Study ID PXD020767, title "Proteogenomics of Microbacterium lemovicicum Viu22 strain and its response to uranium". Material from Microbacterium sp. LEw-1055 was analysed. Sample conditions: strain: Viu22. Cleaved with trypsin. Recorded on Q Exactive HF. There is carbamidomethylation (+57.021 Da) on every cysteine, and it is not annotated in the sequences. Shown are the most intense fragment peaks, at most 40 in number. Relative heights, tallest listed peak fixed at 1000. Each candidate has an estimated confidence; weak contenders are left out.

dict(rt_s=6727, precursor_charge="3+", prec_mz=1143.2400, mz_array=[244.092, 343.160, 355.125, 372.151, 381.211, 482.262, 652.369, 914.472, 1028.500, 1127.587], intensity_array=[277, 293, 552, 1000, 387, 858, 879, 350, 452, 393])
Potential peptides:
1) QDQLPSTHPVVATINDLEDVQVNFDGITYAK (confidence 0.90)
Modified residues: none | Error: +1.1 ppm | Bonds covered: 8 of 30 | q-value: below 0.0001
Fragment ions: b3 (372.151), y6 (652.369), y4 (482.262), b3-NH3 (355.125), y9 (1028.500), y10 (1127.587), y3 (381.211), y8 (914.472), internal IND (343.160), b2 (244.092)